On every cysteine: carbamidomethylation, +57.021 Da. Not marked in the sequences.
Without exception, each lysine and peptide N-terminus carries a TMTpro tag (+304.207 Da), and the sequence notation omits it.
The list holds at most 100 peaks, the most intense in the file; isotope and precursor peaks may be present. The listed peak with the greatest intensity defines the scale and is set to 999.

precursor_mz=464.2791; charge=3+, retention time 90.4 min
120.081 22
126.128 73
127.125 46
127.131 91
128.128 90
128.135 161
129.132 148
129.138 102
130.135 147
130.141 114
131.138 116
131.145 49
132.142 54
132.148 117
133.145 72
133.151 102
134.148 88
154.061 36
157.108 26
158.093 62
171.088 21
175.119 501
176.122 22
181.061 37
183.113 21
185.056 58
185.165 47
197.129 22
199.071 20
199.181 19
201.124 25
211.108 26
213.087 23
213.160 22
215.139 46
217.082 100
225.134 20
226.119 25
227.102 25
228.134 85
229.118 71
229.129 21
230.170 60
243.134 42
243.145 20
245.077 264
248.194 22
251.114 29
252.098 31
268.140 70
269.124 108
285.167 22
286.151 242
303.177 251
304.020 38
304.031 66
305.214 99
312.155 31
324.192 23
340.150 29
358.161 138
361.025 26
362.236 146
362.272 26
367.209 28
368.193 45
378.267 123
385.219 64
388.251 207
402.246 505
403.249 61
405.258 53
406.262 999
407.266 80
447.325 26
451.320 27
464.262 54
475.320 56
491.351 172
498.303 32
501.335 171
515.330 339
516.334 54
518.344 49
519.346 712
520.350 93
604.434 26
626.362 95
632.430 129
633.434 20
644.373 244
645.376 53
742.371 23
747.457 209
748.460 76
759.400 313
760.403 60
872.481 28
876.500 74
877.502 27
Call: TILDELVQR
Confidence in the match: very strong, 99%
Mods: only the fixed ones
Molecular formula: C55[13C]7H108N14[15N]2O19
Explained peaks: y1 +R = 175.12; y2 +Q = 303.18; y3 +V = 402.25; y4 +L = 515.33; y5 +E = 644.37; y6 +D = 759.40; y7 +L = 872.48; b1 +T = 406.26; b2 +I = 519.35; b3 +L = 632.43; b4 +D = 747.46; b5 +E = 876.50; y1-H2O = 157.11; y1-NH3 = 158.09; y2-H2O = 285.17; y2-NH3 = 286.15; y3-NH3 = 385.22; y4-NH3 = 498.30; y5-H2O = 626.36; y6-NH3 = 742.37; b2-H2O = 501.34; a1 = 378.27; a2 = 491.35; a3 = 604.43; LV-CO internal = 185.17; LD-CO internal = 201.12; LV internal = 213.16; EL-CO internal = 215.14; DE-CO internal = 217.08; VQ internal = 228.13; LD internal = 229.12; EL internal = 243.13; DE internal = 245.08; LDE-H2O internal = 340.15; LDE internal = 358.16; cleaved tag = 305.21; reporter ion = 126.13; reporter ion = 127.13; reporter ion = 127.13; reporter ion = 128.13; reporter ion = 128.14; reporter ion = 129.13; reporter ion = 129.14; reporter ion = 130.14; reporter ion = 130.14; reporter ion = 131.14; reporter ion = 131.15; reporter ion = 132.14; reporter ion = 132.15; reporter ion = 133.15; reporter ion = 133.15; reporter ion = 134.15; y1 iso1 = 176.12; y3 iso1 = 403.25; b1 iso1 = 407.27; y4 iso1 = 516.33; b2 iso1 = 520.35; b3 iso1 = 633.43; y5 iso1 = 645.38; b4 iso1 = 748.46; y6 iso1 = 760.40; b5 iso1 = 877.50

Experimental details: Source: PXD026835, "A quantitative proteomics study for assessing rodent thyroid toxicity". Organism of origin: Rattus norvegicus. Sample conditions: strain: Wistar (RjHan:WI), male; material: liver; fraction: 1. Proteolysis was carried out with trypsin. Acquisition details: instrument Q Exactive HF, fragmentation HCD.